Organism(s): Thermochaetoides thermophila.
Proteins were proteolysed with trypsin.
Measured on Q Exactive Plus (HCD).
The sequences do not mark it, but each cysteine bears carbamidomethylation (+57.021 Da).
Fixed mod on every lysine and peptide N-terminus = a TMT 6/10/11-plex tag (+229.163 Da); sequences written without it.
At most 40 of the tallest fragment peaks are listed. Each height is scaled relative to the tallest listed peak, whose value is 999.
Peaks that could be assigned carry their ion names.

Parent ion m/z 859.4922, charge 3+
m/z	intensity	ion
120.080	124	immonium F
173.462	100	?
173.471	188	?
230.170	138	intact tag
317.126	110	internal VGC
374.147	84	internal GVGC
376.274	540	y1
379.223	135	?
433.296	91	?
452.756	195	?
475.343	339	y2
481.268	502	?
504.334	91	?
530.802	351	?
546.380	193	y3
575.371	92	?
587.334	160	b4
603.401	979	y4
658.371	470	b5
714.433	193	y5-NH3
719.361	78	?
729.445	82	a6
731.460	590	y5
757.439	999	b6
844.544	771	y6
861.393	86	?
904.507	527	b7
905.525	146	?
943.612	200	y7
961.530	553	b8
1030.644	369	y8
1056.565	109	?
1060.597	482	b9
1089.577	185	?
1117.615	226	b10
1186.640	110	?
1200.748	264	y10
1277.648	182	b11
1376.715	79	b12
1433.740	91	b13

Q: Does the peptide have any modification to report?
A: No, there is none to report.

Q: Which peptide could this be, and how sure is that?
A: GSNVAVFGVGCVGLSVIQGAVK
Est. probability: 0.99
Other candidates: -